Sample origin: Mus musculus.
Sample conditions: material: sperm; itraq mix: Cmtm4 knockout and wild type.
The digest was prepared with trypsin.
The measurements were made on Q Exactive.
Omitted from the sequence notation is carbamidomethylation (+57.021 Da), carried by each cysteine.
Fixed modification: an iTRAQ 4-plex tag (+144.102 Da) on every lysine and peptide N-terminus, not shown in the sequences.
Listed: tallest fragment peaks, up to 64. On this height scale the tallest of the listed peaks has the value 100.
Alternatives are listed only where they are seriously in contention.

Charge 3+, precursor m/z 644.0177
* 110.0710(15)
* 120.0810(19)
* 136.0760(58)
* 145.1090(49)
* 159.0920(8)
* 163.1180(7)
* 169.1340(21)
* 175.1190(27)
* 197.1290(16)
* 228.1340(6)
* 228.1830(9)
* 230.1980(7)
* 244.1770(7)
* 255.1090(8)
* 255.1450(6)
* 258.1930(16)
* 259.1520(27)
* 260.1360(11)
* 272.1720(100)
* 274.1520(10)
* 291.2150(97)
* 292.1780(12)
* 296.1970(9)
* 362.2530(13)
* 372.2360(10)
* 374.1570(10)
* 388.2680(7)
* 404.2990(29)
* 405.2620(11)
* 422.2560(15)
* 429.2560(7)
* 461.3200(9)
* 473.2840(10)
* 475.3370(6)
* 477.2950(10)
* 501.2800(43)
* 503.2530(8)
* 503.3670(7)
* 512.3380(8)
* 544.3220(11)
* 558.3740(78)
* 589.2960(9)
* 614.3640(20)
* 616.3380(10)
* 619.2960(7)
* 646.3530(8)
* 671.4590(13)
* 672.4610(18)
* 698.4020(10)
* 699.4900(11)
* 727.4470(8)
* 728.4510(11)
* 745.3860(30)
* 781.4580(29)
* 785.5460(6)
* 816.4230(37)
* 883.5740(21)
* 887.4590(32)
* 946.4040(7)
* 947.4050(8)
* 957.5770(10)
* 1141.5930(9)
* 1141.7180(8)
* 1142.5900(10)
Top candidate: EQTLEAAYVPVVVDPR (99%)
Mods: only the fixed ones; Formula: C84[13C]3H140N21[15N]O27; Share of listed intensity explained: 35%; Bonds covered: 9 of 15; Neutral mass: 1929.031 Da; Order taken from the database: Q2-T3, Y8-V9, P10-D14
Fragment assignments:
272.1720 → y2
136.0760 → Y immonium
145.1090 → intact tag
816.4230 → b6
887.4590 → b7
745.3860 → b5
781.4580 → y7
175.1190 → y1
274.1520 → b1
616.3380 → b4
296.1970 → internal VPV
503.2530 → b3
255.1450 → y2-NH3